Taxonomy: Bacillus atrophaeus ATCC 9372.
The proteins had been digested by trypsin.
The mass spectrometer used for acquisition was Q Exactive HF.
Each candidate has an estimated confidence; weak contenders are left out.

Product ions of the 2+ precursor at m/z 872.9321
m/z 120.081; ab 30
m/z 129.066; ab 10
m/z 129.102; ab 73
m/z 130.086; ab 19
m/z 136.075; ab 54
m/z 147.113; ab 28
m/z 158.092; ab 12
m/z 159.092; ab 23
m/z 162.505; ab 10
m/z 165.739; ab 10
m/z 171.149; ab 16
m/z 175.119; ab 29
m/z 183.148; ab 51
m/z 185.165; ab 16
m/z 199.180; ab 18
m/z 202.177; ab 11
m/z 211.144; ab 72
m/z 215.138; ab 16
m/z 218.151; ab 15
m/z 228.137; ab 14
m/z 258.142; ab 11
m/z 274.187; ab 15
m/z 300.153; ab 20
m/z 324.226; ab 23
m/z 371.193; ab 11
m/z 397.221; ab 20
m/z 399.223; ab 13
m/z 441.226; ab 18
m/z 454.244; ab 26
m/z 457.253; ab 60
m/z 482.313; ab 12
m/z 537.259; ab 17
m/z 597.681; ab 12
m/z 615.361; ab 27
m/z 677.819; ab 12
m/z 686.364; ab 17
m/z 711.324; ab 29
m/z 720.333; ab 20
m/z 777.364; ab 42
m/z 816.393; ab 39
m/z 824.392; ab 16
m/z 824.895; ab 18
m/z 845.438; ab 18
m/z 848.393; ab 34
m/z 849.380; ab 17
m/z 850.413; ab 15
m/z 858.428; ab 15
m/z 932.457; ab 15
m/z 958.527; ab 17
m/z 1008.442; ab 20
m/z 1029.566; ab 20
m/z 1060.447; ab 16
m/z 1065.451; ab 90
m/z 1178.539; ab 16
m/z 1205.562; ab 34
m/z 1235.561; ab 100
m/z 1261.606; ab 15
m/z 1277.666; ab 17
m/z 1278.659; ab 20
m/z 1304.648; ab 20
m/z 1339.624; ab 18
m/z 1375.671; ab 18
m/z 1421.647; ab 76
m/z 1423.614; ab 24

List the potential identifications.
IPIWGLGC(cam)AGGAC(cam)GLSR
Match confidence: almost certain, 99%

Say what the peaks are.
1235.561 is y13, 1065.451 is y11, 1421.647 is y14, 211.144 is b2, 183.148 is a2, 777.364 is y8, 816.393 is y16^2, 848.393 is y9, 175.119 is y1, 711.324 is y14^2, 454.244 is int. PIWG, 159.092 is Imm-W, 324.226 is b3, 720.333 is y7, 1008.442 is y10, 397.221 is int. PIW, 1178.539 is y12, 158.092 is y1-NH3, 258.142 is int. GLS, 129.066 is int. AG

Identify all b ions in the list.
b2 and b3.

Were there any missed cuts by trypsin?
Missed sites: 0.